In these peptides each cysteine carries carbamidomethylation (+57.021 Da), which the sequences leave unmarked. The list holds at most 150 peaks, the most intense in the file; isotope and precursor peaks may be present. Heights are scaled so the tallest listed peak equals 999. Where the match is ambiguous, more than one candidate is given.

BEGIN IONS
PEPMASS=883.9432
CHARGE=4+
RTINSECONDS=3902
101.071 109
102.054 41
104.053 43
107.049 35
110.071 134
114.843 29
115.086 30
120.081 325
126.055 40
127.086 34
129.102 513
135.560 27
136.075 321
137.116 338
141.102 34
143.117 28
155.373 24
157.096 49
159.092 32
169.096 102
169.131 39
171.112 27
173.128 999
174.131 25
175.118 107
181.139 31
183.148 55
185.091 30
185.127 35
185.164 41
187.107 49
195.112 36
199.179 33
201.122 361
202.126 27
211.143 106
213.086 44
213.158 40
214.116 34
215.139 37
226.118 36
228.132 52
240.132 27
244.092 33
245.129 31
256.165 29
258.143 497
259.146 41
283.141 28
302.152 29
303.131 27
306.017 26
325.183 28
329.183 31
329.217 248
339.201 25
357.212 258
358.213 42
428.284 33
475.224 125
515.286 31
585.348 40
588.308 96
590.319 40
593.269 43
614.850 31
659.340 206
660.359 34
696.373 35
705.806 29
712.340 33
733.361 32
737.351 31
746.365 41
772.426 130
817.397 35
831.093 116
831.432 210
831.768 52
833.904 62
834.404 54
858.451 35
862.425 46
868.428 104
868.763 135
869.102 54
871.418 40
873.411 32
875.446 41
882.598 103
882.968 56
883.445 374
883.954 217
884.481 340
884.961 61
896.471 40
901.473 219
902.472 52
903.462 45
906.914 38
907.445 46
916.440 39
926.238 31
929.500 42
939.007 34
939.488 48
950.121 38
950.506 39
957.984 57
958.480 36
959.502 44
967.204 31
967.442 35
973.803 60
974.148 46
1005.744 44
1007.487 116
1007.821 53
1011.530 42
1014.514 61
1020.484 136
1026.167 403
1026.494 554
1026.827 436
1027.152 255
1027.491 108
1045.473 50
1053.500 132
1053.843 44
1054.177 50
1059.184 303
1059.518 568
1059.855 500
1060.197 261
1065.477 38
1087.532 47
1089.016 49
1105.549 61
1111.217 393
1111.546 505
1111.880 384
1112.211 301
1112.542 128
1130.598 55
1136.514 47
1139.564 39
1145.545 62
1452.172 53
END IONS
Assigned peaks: 175.118 [y_1], 475.224 [y_4], 588.308 [y_5], 659.340 [y_6], 772.426 [y_7], 901.473 [y_8], 515.286 [y_9^2], 1130.598 [y_10], 1011.530 [y_17^2], 868.428 [y_22^3], 1026.167 [y_27^3], 1059.184 [y_28^3], 1111.217 [y_30^3], 201.122 [b_2], 258.143 [b_3], 357.212 [b_4], 712.340 [b_14^2], 240.132 [b_3-H2O], 339.201 [b_4-H2O], 1136.514 [b_21-NH3^2], 173.128 [a_2], 329.217 [a_4], 129.102 [int(GV-CO)], 143.117 [int(IG-CO)], 157.096 [int(GV)], 171.112 [int(IG)], 185.127 [int(LA)], 215.139 [int(LT)], 244.092 [int(QD)], 256.165 [int(GVV)], 101.071 [imm. Q], 102.054 [imm. E], 110.071 [imm. H], 120.081 [imm. F], 174.131 [a_2+i], 202.126 [b_2+i], 259.146 [b_3+i], 358.213 [b_4+i], 868.763 [y_22^3+i], 869.102 [y_22^3+2i], 902.472 [y_8+i], 1026.494 [y_27^3+i], 1026.827 [y_27^3+2i], 1059.518 [y_28^3+i], 1059.855 [y_28^3+2i], 1060.197 [y_28^3+3i], 1111.546 [y_30^3+i], 1111.880 [y_30^3+2i], 1112.211 [y_30^3+3i]
Leading candidate: SIGVVGTAEDNRSHSAHFFEFLTKELALGQDR picked at isotope +1
Confidence in the match: fairly high
Other candidates: SIGVVGTAEDN(deam)RSHSAHFFEFLTKELALGQDR, very low
The extra dalton could be deamidation or an isotope peak.
Modified residues: none | Calculated monoisotopic mass: 3530.7542 Da | Neutral mass: 3531.744 Da (M+1 peak) | Order taken from the database: S1-I2, G6-D10, N11-H14, A16-L22, G29-D31

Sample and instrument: Species of origin: Homo sapiens. The experiment used HCD for fragmentation.